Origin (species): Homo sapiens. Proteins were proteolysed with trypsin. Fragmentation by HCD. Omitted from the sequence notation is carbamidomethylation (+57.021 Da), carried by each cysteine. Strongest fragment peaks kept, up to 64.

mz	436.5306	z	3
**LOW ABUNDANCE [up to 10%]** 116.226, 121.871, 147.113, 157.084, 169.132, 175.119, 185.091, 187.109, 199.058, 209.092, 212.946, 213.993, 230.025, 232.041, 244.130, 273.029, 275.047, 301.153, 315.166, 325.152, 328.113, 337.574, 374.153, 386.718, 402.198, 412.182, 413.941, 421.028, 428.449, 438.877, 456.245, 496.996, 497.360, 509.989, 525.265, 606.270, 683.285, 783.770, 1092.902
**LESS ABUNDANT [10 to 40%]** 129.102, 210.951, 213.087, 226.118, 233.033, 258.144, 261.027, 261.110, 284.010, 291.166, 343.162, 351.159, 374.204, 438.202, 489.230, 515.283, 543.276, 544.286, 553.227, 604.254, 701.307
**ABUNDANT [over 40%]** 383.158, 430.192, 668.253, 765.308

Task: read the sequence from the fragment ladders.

The precursor appears at m/z 436.5306 with charge 3+; its neutral mass is 1306.570 Da.

The y-ion series, read from the C-terminus, with a start of 19.018 (water plus a proton):
y1 147.113: +128.095 = K
y3 291.166: +144.053 = a mass that would fit G + S
y4 438.202: +147.036 = M(+15.99)
y5 553.227: +115.025 = D
y6 668.253: +115.026 = D
y7 765.308: +97.055 = P
From: last y ion; to: whole peptide (MH+); difference: 542.27 = a gap, left open

b ions: N-terminus first, starting mass one proton (1.007):
b2 244.130: +243.123 = a mass that would fit D + K, or R + S
b3 301.153: +57.023 = G
b4 430.192: +129.039 = E
b5 543.276: +113.084 = L/I

Sequence with mass gaps: [243.123]GELPDDM(ox)[144.053]K. Read L as L or I.

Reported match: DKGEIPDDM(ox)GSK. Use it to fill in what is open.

Gap 243.123 -> DK (243.122)
Gap 144.053 -> GS (144.053)
The peptide's calculated mass is 1306.571 Da.

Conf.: 99%
Labelled peaks:
- y1-H2O, 129.102
- y1, 147.113
- internal-PD-CO, 185.091
- internal-PD, 213.087
- b2-H2O, 226.118
- b2, 244.130
- y3, 291.166
- b3, 301.153
- internal-KGE, 315.166
- internal-PDD, 328.113
- y7-CH4SO++, 351.159
- y7-H2O++, 374.153
- y4-CH4SO, 374.204
- y7++, 383.158
- a4, 402.198
- b4-H2O, 412.182
- b4, 430.192
- y4, 438.202
- y5-CH4SO, 489.230
- a5, 515.283
- b5-H2O, 525.265
- b5, 543.276
- y5, 553.227
- y6-CH4SO, 604.254
- y6, 668.253
- y7-CH4SO, 701.307
- y7, 765.308